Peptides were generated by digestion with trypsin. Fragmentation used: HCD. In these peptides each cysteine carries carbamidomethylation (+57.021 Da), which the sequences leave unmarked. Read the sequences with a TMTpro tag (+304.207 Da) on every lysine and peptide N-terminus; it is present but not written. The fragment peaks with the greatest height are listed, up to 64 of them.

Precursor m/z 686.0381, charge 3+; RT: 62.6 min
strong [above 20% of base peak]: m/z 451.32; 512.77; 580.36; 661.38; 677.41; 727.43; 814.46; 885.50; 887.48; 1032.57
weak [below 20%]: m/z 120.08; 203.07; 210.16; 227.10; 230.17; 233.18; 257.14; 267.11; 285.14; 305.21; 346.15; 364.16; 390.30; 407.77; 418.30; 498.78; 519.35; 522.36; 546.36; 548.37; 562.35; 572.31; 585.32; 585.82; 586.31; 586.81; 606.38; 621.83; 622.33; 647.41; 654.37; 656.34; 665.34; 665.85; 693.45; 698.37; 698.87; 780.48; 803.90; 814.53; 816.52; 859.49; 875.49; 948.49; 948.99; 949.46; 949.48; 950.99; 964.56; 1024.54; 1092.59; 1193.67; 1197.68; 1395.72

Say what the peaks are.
{"451.32": "y1 +K", "580.36": "y2 +E", "727.43": "y3 +F", "814.46": "y4 +S", "885.50": "y5 +A", "1032.57": "y6 +F", "585.32": "y7++ +H", "1395.72": "y9 +PE", "698.37": "y9++", "418.30": "b1 +L", "546.36": "b2 +Q", "661.38": "b3 +D", "887.48": "b5 +PE", "1024.54": "b6 +H", "512.77": "b6++", "586.31": "b7++ +F", "621.83": "b8++ +A", "665.34": "b9++ +S", "562.35": "y2-H2O", "656.34": "b9-H2O++", "390.30": "a1", "859.49": "a5", "227.10": "int(PE)", "257.14": "int(HF-CO)", "267.11": "int(EH)", "285.14": "int(HF)", "346.15": "int(PEH-H2O)", "364.16": "int(PEH)", "120.08": "immonium F", "305.21": "whole tag", "585.82": "y7++ 13C", "586.81": "b7++ 13C", "622.33": "b8++ 13C", "698.87": "y9++ 13C"}

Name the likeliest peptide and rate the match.
LQDPEHFASFEK (0.99)

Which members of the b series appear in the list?
b1, b2, b3, b5, b6, b7, b8 and b9.

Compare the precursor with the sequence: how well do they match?
We calculate m/z 686.0380, so the error is +0.1 ppm.